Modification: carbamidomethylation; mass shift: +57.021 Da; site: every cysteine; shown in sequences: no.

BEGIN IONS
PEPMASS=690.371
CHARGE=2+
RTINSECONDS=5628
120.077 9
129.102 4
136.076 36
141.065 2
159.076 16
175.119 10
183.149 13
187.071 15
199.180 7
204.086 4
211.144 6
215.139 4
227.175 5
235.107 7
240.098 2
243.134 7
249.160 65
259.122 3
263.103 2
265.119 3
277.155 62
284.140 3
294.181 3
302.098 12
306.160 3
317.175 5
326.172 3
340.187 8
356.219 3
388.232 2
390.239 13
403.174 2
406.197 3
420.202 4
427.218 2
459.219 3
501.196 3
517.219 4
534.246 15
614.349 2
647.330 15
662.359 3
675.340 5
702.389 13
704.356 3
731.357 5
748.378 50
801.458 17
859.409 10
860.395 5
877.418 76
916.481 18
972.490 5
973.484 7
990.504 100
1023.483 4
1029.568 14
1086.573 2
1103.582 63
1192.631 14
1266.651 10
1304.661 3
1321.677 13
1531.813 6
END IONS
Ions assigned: imm Y at 136.076 | y1 at 175.119 | IL-CO internal at 199.180 | TL internal at 215.139 | IL internal at 227.175 | LE internal at 243.134 | a2 at 249.160 | b2 at 277.155 | y2 at 306.160 | ILE internal at 356.219 | b3 at 390.239 | y3-NH3 at 403.174 | y3 at 420.202 | y4-NH3 at 517.219 | y4 at 534.246 | b5-H2O at 614.349 | y5 at 647.330 | y6-NH3 at 731.357 | y6 at 748.378 | y7-H2O at 859.409 | y7-NH3 at 860.395 | y7 at 877.418 | y8-H2O at 972.490 | y8-NH3 at 973.484 | y8 at 990.504 | y9 at 1103.582 | y10 at 1266.651
Possible sequences:
- LYILETLNNMR, 99%
Modifications: none
Calculated mass: 1378.7279 Da
Explained intensity: 70%
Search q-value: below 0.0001
Likely co-fragmented peptide: DADFSPIEYLDVGKENVR (3+), giving b2 at 187.071 | b3 at 302.098 | y3 at 388.232 | y6 at 702.389 | y7 at 801.458 | y8 at 916.481 | y9 at 1029.568 | y10 at 1192.631 | y11 at 1321.677 | y13 at 1531.813

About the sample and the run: Recorded for this sample: organism: Cuerna striata; material: spermatostyles (pooled from several males); extract: SDS-PAGE gel slice, in-gel tryptic digest; fraction: gel slice 3. Protein digestion was performed with trypsin. Instrument | Orbitrap Fusion Lumos.